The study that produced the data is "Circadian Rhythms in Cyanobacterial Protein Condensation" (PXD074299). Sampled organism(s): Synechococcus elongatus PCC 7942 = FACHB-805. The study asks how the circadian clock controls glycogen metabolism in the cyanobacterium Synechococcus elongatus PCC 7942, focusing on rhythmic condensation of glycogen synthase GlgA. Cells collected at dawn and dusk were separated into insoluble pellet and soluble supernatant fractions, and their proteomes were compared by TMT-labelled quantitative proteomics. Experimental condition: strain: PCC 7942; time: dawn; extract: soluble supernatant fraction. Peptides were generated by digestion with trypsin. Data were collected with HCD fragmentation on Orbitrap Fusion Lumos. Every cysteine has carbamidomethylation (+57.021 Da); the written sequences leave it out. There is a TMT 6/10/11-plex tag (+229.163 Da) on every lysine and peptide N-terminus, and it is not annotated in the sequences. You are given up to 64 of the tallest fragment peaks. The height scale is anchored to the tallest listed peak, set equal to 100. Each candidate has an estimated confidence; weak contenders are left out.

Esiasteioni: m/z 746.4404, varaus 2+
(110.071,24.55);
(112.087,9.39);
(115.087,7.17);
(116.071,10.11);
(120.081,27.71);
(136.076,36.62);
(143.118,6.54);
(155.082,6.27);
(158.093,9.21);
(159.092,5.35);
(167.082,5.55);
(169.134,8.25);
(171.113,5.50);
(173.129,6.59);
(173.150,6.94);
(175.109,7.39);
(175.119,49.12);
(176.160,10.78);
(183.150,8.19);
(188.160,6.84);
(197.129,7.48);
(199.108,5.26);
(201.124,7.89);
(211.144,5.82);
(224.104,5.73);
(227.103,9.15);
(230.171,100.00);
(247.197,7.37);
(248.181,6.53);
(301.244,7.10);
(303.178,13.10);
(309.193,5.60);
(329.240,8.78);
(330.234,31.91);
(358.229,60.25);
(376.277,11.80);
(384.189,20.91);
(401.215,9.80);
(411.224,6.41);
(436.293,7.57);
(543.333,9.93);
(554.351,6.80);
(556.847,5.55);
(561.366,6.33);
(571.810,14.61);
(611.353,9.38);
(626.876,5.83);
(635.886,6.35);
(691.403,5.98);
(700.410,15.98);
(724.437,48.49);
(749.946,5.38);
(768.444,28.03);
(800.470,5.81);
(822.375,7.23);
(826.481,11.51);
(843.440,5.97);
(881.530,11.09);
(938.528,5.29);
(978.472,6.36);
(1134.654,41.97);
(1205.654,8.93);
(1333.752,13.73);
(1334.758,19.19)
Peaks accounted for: 175.119 y1 +R, 401.215 y3 +PE, 611.353 y5 +PL, 724.437 y6 +L, 938.528 y8 +VD, 1134.654 y10 +PV, 358.229 b1 +Q, 554.351 b3 +PV, 768.444 b5 +VD, 881.530 b6 +L, 158.093 y1-NH3, 384.189 y3-NH3, 330.234 a1, 411.224 internal PVVD, 112.087 Imm-R-NH3, 230.171 cleaved tag
Leading candidate: QPVVDLPLPER
Conf.: 99%
Close rivals: none close
Formula: C65[13C]4H115N16[15N]O19
Theoretical neutral mass: 1490.8660 Da
Share of listed intensity explained: 50%
Bonds covered: 6 of 10
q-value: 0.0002
Protein match: Branched-chain amino-acid ABC transport system periplasmic binding protein (SEA0029, Q935X0)
Location: 337-347
Precursor neutral mass: 1490.866 Da
Order taken from the database: P2-V3, V4-D5, P7-L8, P9-E10